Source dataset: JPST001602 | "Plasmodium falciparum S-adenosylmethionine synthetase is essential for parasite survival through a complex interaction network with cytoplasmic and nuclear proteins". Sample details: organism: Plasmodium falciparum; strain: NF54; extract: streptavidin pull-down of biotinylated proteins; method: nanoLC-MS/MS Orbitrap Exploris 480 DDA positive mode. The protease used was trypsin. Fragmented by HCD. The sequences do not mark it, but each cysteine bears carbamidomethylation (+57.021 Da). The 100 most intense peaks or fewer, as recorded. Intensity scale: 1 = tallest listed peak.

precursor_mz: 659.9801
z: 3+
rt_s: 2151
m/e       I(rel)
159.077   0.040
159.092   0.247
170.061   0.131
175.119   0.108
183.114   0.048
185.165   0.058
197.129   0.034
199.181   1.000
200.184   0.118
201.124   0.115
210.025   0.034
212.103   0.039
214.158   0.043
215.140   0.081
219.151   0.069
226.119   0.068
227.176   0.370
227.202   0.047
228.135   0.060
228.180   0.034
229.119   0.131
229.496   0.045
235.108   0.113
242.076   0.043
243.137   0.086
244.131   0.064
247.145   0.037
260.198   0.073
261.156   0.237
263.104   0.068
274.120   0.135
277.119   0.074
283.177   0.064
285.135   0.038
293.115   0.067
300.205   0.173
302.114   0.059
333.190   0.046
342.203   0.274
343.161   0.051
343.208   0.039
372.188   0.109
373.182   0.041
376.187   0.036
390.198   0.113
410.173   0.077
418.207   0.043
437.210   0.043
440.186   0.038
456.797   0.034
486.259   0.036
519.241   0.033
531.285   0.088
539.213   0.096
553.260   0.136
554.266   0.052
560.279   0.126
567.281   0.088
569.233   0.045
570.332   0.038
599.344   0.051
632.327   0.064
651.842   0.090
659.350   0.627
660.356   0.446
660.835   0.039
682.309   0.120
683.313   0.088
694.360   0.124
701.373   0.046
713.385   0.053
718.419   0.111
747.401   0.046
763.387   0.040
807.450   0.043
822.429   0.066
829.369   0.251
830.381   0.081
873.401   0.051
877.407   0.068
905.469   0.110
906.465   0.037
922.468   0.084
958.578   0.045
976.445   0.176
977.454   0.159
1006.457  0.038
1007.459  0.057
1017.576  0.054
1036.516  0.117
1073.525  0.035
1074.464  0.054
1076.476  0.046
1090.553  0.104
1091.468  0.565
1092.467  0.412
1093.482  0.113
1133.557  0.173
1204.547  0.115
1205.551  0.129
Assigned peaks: 261.156 is y2 +NK, 390.198 is y3 +E, 519.241 is y4 +E, 632.327 is y5 +L, 877.407 is y7 +NM, 1006.457 is y8 +E, 553.260 is y9^2+ +V, 244.131 is b2 +KD, 486.259 is b4 +EI, 599.344 is b5 +I, 713.385 is b6 +N, 873.401 is b7 +C, 437.210 is b7^2+, 372.188 is y3-H2O, 373.182 is y6-H2O^2+, 226.119 is b2-H2O
Best candidate: KDEIINCVENMLEENK (confidence 0.90)
PTMs: only the fixed ones | Molecular formula: C81H136N22O31S2 | Theoretical neutral mass: 1976.9183 Da | Bond coverage: 11 of 15 | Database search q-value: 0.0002 | Observed mass: 1976.918 Da
Likely co-fragmented peptide: LLDFFEYENK/2 at m/z 659.32, with 227.176 is b2, 342.203 is b3, 682.309 is y5, 829.369 is y6, 976.445 is y7, 1091.468 is y8, 1204.547 is y9